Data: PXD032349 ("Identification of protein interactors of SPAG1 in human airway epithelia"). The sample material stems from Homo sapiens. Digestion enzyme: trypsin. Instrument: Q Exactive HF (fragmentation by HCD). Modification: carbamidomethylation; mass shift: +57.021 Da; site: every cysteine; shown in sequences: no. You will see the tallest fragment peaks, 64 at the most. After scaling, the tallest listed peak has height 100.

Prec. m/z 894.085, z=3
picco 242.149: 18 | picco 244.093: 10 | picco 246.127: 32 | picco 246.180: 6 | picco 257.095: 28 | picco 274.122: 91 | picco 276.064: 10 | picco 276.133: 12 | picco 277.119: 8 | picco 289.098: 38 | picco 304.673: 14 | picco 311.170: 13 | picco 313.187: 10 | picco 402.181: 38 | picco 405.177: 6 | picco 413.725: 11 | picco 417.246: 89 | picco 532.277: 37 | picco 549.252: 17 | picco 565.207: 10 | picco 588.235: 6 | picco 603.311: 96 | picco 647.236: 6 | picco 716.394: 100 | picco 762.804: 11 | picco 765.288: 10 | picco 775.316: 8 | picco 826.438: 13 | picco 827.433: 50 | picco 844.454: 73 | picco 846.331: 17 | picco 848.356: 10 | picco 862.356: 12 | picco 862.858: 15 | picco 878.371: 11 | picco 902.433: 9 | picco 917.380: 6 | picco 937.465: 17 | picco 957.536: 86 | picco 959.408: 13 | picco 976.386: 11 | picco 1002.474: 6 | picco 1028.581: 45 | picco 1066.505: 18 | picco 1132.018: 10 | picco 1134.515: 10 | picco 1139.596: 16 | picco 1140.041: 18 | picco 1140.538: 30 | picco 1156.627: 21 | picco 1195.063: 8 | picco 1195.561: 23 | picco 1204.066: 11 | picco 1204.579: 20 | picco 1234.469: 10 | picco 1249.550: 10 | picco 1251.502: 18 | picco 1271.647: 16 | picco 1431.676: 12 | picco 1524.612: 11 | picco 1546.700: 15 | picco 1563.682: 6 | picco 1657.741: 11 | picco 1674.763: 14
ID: LCQFEEAKQDCDQALQLADGNVK
Estimated confidence: 0.99
Other possibilities: none
Mods: only the fixed ones
Calculated mass: 2679.2269 Da
Share of listed intensity explained: 85%
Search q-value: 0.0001
Organism: Homo sapiens
Order taken from the database: L1-C2, G20-N21, V22-K23
Annotation: 242.15 = int. LQ, 244.09 = int. QD, 246.13 = a2, 246.18 = y2, 274.12 = b2, 276.06 = int. DC, 276.13 = int. QF, 277.12 = int. FE, 289.10 = int. CQ, 313.19 = int. QAL, 402.18 = b3, 405.18 = int. QFE, 413.73 = y8-H2O(2+), 417.25 = y4, 532.28 = y5, 549.25 = b4, 565.21 = int. CQFE, 603.31 = y6, 716.39 = y7, 762.80 = b12(2+), 826.44 = y8-H2O, 827.43 = y8-NH3, 844.45 = y8, 862.36 = b14(2+), 862.86 = b14(2+) isotope, 878.37 = b7, 937.47 = y17(2+), 957.54 = y9, 1028.58 = y10, 1066.51 = y19(2+), 1134.52 = b9, 1139.60 = y11-NH3, 1140.04 = y20(2+), 1140.54 = y20(2+) isotope, 1156.63 = y11, 1195.06 = y21-H2O(2+), 1195.56 = y21-NH3(2+), 1204.07 = y21(2+), 1249.55 = b10, 1271.65 = y12, 1431.68 = y13, 1524.61 = b12, 1546.70 = y14, 1657.74 = y15-NH3, 1674.76 = y15